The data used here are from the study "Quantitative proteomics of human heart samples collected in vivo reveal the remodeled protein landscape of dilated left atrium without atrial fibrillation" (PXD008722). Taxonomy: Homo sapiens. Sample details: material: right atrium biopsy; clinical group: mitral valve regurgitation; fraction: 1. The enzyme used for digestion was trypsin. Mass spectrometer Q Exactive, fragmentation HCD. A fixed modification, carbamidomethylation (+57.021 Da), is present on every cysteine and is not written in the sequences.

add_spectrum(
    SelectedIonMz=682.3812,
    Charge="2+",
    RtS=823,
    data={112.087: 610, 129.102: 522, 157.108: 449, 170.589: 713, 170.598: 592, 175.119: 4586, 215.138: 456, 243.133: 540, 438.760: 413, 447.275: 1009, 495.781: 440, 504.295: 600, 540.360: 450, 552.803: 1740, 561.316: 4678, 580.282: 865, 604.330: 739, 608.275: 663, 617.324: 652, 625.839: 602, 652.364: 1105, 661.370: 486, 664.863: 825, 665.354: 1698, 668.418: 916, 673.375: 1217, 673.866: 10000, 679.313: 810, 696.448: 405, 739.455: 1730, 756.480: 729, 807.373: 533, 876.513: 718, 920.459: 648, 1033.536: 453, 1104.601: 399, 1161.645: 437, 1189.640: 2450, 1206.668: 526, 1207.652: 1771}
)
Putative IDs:
  LENNHAQLLRR: firm, 99%
PTMs: none | Mass error: -0.1 ppm | Bond coverage: 10 of 10 | Protein's organism: Homo sapiens | Measured neutral mass: 1362.748 Da
Assignments: 112.09 Imm-R-NH3; 157.11 y1-H2O; 175.12 y1; 215.14 a2; 243.13 b2; 438.76 y7-NH3^2+; 447.28 y7^2+; 495.78 y8-NH3^2+; 504.30 y8^2+; 540.36 y4-NH3; 552.80 y9-NH3^2+; 561.32 y9^2+; 580.28 a5; 608.28 b5; 617.32 y10-NH3^2+; 625.84 y10^2+; 668.42 y5-NH3; 673.38 precursor-H2O^2+; 673.87 precursor-NH3^2+; 679.31 b6; 739.46 y6-NH3; 756.48 y6; 807.37 b7; 876.51 y7-NH3; 920.46 b8; 1033.54 b9; 1104.60 y9-NH3; 1161.65 a10; 1189.64 b10